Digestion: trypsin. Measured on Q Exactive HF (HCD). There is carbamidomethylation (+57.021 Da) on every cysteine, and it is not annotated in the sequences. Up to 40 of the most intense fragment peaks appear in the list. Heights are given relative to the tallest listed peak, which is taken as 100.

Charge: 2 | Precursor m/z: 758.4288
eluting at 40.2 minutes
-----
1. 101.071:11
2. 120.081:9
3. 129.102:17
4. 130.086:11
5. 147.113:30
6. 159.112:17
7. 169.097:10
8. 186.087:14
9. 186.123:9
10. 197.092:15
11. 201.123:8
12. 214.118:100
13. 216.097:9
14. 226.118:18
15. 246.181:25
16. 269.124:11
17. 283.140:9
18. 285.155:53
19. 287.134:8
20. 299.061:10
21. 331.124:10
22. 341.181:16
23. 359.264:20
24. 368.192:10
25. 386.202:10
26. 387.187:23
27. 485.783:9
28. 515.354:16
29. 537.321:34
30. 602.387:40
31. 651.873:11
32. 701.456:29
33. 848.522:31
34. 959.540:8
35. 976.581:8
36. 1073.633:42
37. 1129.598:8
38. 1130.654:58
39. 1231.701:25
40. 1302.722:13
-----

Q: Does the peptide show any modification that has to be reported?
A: No, none.

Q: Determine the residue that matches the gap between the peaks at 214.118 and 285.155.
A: The gap amounts to 71.037; the matching residue is alanine (A) at residue mass 71.037.

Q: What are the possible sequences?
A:
1) VNATGPQFVSGVIVK 99%

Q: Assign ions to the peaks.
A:
m/z 101.07: immonium Q
m/z 120.08: immonium F
m/z 129.10: y1-H2O
m/z 130.09: y1-NH3
m/z 147.11: y1
m/z 186.09: internal-NA
m/z 186.12: a2
m/z 197.09: b2-NH3
m/z 214.12: b2
m/z 226.12: internal-PQ
m/z 246.18: y2
m/z 269.12: internal-NAT-H2O
m/z 283.14: internal-GPQ
m/z 285.16: b3
m/z 287.13: internal-NAT
m/z 359.26: y3
m/z 368.19: b4-H2O
m/z 386.20: b4
m/z 515.35: y5
m/z 537.32: y10 2+
m/z 602.39: y6
m/z 651.87: y13 2+
m/z 701.46: y7
m/z 848.52: y8
m/z 976.58: y9
m/z 1073.63: y10
m/z 1130.65: y11
m/z 1231.70: y12